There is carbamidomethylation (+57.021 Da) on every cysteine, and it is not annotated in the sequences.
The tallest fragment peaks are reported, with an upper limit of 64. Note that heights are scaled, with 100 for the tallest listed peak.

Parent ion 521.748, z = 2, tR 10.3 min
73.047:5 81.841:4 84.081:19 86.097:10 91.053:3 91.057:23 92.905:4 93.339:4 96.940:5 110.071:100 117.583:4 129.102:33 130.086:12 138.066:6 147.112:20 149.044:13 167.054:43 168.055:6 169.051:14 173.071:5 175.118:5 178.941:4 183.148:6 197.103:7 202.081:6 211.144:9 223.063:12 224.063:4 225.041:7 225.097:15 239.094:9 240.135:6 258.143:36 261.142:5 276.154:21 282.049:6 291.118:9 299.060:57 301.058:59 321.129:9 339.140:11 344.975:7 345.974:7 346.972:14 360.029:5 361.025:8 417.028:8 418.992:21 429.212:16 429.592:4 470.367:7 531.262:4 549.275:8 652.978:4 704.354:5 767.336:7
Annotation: 84.081 [K-17 immonium], 129.102 [y1-18], 130.086 [y1-17], 147.112 [y1], 258.143 [y2-18], 276.154 [y2], 767.336 [b6]
Candidate sequences:
#1 ARNYFDEK (strong)
Modified residues: none
Elemental formula: C46H67N13O15
Share of listed intensity explained: 19%
Protein match: Putative Acyl-CoA dehydrogenase (NITMOv2_0068, A0A0K2G6F5)
Position in protein: 471-478
Organism: Nitrospira moscoviensis

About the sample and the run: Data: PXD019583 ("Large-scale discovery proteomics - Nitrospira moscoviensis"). The biological source of the sample is Nitrospira moscoviensis. The sample: run type: fraction series; strain: M-1; genome: NZ_CP011801.1; material: cells; medium: NOB mineral salts medium with nitrite; setting: membrane bioreactor, steady state; extract: soluble protein fraction, high pH reversed-phase fractionated; fraction: high pH fraction 4. enzyme=trypsin. Acquired on Q Exactive.